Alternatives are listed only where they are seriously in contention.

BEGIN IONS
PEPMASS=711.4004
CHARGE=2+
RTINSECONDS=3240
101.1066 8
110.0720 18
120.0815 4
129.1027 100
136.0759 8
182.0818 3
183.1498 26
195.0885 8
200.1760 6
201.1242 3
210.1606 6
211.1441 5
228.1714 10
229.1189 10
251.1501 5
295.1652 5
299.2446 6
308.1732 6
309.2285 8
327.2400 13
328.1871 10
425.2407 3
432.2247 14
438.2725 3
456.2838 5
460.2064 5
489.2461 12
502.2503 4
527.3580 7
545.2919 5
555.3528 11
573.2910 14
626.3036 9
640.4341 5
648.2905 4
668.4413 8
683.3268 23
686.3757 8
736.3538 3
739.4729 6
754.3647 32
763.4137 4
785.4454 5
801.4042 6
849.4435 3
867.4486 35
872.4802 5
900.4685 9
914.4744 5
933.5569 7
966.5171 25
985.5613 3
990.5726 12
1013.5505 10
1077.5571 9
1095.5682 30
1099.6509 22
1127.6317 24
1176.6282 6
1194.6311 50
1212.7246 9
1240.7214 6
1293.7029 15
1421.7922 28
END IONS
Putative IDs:
#1 KVVEVLAGHGHLY [near certain]
Formula: C66H104N18O17; Theoretical neutral mass: 1420.7827 Da; Cleavages seen: 12 of 12; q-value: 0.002; Neutral mass: 1420.786 Da; Residues whose order the peaks leave open: none
Matched peaks: 101.1066 is a_1, 110.0720 is imm. H, 136.0759 is imm. Y, 182.0818 is y_1, 195.0885 is internal GH, 200.1760 is a_2, 201.1242 is internal VE-CO, 210.1606 is b_2-H2O, 211.1441 is b_2-NH3, 228.1714 is b_2, 229.1189 is internal VE, 251.1501 is internal HL, 295.1652 is y_2, 299.2446 is a_3, 308.1732 is internal GHL, 309.2285 is b_3-H2O, 327.2400 is b_3, 328.1871 is internal VVE, 432.2247 is y_3, 438.2725 is b_4-H2O, 456.2838 is b_4, 489.2461 is y_4, 527.3580 is a_5, 555.3528 is b_5, 626.3036 is y_5, 668.4413 is b_6, 683.3268 is y_6, 739.4729 is b_7, 754.3647 is y_7, 867.4486 is y_8, 933.5569 is b_9, 966.5171 is y_9, 990.5726 is b_10, 1077.5571 is y_10-H2O, 1095.5682 is y_10, 1127.6317 is b_11, 1176.6282 is y_11-H2O, 1194.6311 is y_11, 1212.7246 is a_12, 1240.7214 is b_12, 1293.7029 is y_12, 1421.7922 is parent

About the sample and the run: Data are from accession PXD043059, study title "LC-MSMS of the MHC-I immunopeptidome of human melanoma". Derived from Homo sapiens. No protease digestion was performed before the peptides were measured. What were the spectra measured on? orbitrap.